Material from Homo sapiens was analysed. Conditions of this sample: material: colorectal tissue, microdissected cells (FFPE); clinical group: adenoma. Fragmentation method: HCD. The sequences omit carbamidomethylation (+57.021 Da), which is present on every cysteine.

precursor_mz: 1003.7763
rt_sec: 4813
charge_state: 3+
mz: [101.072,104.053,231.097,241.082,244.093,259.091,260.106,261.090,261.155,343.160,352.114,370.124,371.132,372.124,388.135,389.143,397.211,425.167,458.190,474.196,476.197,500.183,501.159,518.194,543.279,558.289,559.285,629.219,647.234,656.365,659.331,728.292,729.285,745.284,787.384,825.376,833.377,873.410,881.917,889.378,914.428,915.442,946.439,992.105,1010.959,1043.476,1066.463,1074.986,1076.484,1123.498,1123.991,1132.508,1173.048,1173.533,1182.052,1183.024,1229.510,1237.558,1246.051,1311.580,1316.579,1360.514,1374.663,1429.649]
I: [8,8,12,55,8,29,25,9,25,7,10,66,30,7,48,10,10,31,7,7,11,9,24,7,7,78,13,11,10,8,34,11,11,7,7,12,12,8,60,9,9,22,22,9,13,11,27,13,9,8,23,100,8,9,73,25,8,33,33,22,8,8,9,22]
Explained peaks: 101.072 [imm(Q)], 104.053 [imm(M)], 231.097 [a2], 241.082 [b2-H2O], 244.093 [int(DQ)], 259.091 [b2], 260.106 [int(MQ)], 261.155 [y2], 343.160 [int(QVD)], 474.196 [int(MQVD)], 558.289 [y5], 659.331 [y6], 787.384 [y7], 833.377 [y14++], 873.410 [y15-NH3++], 881.917 [y15++], 915.442 [y8], 946.439 [y16++], 1010.959 [y17++], 1066.463 [y18-NH3++], 1074.986 [y18++], 1123.498 [y19-H2O++], 1123.991 [y19-NH3++], 1132.508 [y19++], 1173.048 [y20-H2O++], 1173.533 [y20-NH3++], 1182.052 [y20++], 1229.510 [b10-NH3], 1237.558 [y21-NH3++], 1246.051 [y21++], 1311.580 [y22++], 1429.649 [y12]
Ranked matches: {"EEKMQVDQEEPHVEEQQQQTPAENK selected as M+1": "90%"}
Mods: none
Chemical formula: C123H194N36O50S
Intensity explained: 64%
Source protein: Heat shock 70 kDa protein 4 (HSPA4, P34932)
Organism: Homo sapiens
Observed mass: 3008.307 Da (M+1 peak)